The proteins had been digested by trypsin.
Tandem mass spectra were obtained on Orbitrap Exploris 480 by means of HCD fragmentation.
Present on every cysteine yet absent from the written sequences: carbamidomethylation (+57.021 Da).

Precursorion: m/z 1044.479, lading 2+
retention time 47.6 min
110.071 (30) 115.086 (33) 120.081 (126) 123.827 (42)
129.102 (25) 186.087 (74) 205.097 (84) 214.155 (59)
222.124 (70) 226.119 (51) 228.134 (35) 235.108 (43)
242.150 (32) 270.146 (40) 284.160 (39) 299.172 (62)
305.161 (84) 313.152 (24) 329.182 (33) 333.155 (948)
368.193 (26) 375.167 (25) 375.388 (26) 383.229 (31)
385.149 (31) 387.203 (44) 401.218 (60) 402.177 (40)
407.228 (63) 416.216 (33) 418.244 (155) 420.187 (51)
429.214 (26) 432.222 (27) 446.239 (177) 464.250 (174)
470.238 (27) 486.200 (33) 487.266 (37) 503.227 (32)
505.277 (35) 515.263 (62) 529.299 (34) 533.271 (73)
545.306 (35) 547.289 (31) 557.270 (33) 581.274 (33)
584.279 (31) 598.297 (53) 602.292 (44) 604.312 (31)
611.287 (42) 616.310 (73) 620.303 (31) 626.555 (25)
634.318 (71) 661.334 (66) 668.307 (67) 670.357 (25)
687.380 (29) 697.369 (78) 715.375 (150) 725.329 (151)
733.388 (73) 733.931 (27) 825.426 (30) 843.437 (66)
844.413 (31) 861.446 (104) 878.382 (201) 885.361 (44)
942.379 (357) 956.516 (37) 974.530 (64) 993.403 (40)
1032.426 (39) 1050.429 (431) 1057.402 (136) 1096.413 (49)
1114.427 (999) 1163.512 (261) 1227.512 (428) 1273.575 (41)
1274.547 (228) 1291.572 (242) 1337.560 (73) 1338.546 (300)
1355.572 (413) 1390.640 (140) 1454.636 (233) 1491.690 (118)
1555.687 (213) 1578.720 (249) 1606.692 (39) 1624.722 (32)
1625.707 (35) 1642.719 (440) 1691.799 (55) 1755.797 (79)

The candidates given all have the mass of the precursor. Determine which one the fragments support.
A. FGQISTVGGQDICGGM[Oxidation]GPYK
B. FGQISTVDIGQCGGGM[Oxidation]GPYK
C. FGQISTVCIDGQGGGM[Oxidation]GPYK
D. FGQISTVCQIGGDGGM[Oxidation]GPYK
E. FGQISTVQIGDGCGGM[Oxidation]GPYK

E
Match counts for b and y ions: 18 for A, 18 for B, 17 for C, 17 for D and 24 for E.

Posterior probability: 0.99
Explained peaks: {"y11": 1114.427, "b3": 333.155, "y16": 1642.719, "y11-CH4SO": 1050.429, "y12": 1227.512, "y13": 1355.572, "y9": 942.379, "y13-NH3": 1338.546, "y12-CH4SO": 1163.512, "y16-CH4SO": 1578.720, "y13-CH4SO": 1291.572, "y14": 1454.636, "y15": 1555.687, "y9-CH4SO": 878.382, "b4": 446.239, "y4": 464.250, "a4": 418.244, "y7": 725.329, "b7-H2O": 715.375, "y14-CH4SO": 1390.640, "y10": 1057.402, "immonium F": 120.081, "y15-CH4SO": 1491.690, "b8": 861.446, "b2": 205.097, "a3": 305.161, "y17": 1755.797, "int. GQ": 186.087, "b5": 533.271, "b7": 733.388, "b6-H2O": 616.310, "y13-H2O": 1337.560, "b6": 634.318, "y6": 668.307, "y7-CH4SO": 661.334, "b8-H2O": 843.437, "b9": 974.530, "y3": 407.228, "int. GQI": 299.172, "b5-H2O": 515.263, "int. QI-CO": 214.155, "y17-CH4SO": 1691.799, "y11-H2O": 1096.413, "y8": 885.361, "y5": 611.287, "y10-CH4SO": 993.403, "b16-H2O": 1606.692, "b9-H2O": 956.516, "int. VQ": 228.134, "a5": 505.277, "int. STVQ": 416.216, "int. QIS": 329.182, "int. QI": 242.150, "b16": 1624.722, "y5-CH4SO": 547.289, "b8-NH3": 844.413, "y6-CH4SO": 604.312, "b4-NH3": 429.214, "y1-H2O": 129.102}